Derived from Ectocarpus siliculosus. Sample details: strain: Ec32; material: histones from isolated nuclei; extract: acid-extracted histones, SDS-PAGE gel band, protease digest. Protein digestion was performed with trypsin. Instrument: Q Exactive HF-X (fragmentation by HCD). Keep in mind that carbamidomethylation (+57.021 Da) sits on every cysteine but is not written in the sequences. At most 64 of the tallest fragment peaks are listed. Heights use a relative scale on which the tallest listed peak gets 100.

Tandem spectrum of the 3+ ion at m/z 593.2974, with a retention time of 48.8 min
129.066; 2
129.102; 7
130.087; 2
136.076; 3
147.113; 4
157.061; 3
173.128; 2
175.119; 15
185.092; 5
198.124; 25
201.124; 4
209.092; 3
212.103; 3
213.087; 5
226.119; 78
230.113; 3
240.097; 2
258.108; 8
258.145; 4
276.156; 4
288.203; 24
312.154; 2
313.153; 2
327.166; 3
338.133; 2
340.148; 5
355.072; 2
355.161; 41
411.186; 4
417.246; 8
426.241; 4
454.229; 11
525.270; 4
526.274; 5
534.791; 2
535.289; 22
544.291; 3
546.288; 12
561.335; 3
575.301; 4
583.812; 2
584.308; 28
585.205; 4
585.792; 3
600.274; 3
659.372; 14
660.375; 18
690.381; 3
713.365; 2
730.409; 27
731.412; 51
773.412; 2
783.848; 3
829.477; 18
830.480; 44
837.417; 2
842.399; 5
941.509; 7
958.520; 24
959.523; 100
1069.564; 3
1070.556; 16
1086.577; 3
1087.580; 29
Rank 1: DRQAELEVM(ox)ETALTR
Certainty: 90%
Lower-ranked matches: none found
Modified residues: oxidation on M9 | Calculated mass: 1776.8676 Da | Intensity explained: 5% | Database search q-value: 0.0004 | Protein: Cellulose synthase (UDP-forming), family GT2 (Esi_0004_0105, D8LMC3) | Position in protein: 524-538 | Residues whose order the peaks leave open: D1-E5, T11-T14
Ion assignments: y1 175.119; y5 561.335; y6 690.381; y7 837.417; b5 600.274; b6 713.365; b7 842.399; y7-CH4SO 773.412